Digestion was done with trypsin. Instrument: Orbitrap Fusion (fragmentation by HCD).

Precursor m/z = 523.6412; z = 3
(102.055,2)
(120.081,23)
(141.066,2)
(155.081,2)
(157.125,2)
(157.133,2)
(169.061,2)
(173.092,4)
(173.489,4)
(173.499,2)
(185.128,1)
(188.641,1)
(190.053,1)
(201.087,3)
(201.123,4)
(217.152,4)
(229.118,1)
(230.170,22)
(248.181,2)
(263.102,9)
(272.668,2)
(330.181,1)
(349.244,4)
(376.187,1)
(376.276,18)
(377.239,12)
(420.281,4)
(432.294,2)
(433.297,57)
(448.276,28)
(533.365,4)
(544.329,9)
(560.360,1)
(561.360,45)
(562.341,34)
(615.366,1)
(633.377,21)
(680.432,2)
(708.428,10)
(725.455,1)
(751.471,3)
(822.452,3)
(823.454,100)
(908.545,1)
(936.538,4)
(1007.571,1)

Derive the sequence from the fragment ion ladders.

Given a precursor m/z of 523.6412 and a charge of 3+, the neutral mass equals 1567.902 Da.

y ions, from the C-terminus, starting at water plus a proton (19.018):
y1 376.276: +357.258 = K(+229.16)
y2 433.297: +57.021 = G
y3 562.341: +129.044 = E
y4 633.377: +71.036 = A
Spacing between the final y ion and MH+: 935.53 = a stretch that the mass alone does not identify

The b ladder begins at 1.007 (a proton) and is read from the N-terminus:
b1 377.239: +376.232 = F with the terminal +229.16
b2 448.276: +71.037 = A
b3 561.360: +113.084 = L/I
b4 708.428: +147.068 = F
b5 823.454: +115.026 = D
b6 936.538: +113.084 = L/I
b7 1007.571: +71.033 = A
What remains between the final b ion and the whole peptide (MH+, less water)? 543.33 = maybe K(+229.16) + W; order not shown

Answer: the peptide is (tmt)-FALFDLAEGK(tmt), with calculated mass 1567.902 Da. Note that the steps do not separate L from I.

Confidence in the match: 99%
Explained peaks: 102.055 E immonium, 120.081 F immonium, 157.133 int AL-CO, 173.092 int AE-CO, 185.128 int AL, 188.641 y1^2+, 201.087 int AE, 201.123 int DL-CO, 217.152 y2^2+, 229.118 int DL, 230.170 intact tag, 263.102 int FD, 272.668 y3-H2O^2+, 349.244 a1, 376.187 int LFD, 376.276 y1, 377.239 b1, 420.281 a2, 433.297 y2, 448.276 b2, 533.365 a3, 544.329 y3-H2O, 561.360 b3, 562.341 y3, 615.366 y4-H2O, 633.377 y4, 680.432 a4, 708.428 b4, 823.454 b5, 908.545 a6, 936.538 b6, 1007.571 b7